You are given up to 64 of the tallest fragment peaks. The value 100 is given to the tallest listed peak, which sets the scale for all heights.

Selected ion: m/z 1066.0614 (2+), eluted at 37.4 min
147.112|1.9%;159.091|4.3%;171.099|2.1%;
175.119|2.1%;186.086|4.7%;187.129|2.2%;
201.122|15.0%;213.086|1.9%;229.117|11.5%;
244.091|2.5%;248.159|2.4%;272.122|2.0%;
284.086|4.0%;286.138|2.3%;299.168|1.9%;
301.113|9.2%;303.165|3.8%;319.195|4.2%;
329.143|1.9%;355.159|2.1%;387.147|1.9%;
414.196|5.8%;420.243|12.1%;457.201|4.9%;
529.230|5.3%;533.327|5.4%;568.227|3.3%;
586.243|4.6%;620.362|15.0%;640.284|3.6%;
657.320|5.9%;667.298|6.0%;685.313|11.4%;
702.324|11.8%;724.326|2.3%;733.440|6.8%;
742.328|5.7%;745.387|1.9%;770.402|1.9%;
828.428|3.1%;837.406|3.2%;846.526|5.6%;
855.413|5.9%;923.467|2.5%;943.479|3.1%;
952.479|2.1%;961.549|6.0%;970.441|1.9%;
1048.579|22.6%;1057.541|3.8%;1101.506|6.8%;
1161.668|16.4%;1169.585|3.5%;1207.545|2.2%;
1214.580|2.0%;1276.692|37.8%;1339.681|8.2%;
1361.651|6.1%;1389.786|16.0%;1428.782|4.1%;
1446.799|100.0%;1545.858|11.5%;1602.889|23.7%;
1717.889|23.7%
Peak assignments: 1446.799 [y(14)], 1276.692 [y(12)], 1602.889 [y(16)], 1717.889 [y(17)], 1048.579 [y(10)], 1161.668 [y(11)], 1389.786 [y(13)], 201.122 [a(2)], 620.362 [y(6)], 420.243 [y(4)], 229.117 [b(2)], 1545.858 [y(15)], 685.313 [b(7)], 301.113 [int GQD], 733.440 [y(7)], 667.298 [b(7)-H2O], 961.549 [y(9)], 855.413 [b(9)], 657.320 [a(7)], 414.196 [b(4)], 742.328 [b(8)], 846.526 [y(8)], 533.327 [y(5)], 529.230 [b(5)], 186.086 [int GQ], 586.243 [b(6)], 319.195 [y(3)], 1428.782 [y(14)-H2O], 1057.541 [parent-NH3^2], 568.227 [b(6)-H2O], 837.406 [b(9)-H2O], 943.479 [y(19)-NH3^2], 244.091 [int QD], 248.159 [y(2)], 724.326 [b(8)-H2O], 286.138 [b(3)], 272.122 [int DGV], 147.112 [y(1)], 299.168 [int IGQ], 329.143 [int DGVG], 970.441 [b(10)]
Sequences that fit: {"DIGQDGVGLDLSDILSLTATK": 0.99}
Modified residues: none
Calculated mass: 2130.1056 Da
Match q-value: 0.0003
Residues the ladder does not order: D1-I2

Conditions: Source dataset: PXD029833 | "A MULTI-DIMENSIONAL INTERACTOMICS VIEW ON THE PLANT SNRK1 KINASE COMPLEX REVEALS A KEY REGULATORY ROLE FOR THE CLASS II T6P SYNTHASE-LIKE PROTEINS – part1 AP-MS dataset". Sampled organism(s): Arabidopsis thaliana. Cleaved with trypsin.